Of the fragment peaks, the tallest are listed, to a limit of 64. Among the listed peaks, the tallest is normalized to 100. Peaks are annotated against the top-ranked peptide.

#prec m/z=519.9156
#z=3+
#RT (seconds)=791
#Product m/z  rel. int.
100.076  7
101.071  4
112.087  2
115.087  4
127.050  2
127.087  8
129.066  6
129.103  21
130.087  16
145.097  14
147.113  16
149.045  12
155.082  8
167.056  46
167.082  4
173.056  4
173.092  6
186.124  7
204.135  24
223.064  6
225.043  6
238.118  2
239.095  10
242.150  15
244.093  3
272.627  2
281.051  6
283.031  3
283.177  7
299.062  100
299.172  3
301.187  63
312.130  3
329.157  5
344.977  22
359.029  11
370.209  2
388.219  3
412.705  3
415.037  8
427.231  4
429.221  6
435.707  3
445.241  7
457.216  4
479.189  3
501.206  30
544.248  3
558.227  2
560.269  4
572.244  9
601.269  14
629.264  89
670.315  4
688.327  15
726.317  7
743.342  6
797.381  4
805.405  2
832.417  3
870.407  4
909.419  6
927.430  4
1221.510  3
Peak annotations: nothing assigned
Assignment: none found
Neutral mass: 1556.725 Da

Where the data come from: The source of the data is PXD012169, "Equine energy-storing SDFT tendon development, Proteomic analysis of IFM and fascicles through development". Sampled organism(s): Equus caballus. Recorded for this sample: material: superficial digital flexor tendon fascicles. Protein cleavage by trypsin. Mass spectrometer used: Q Exactive.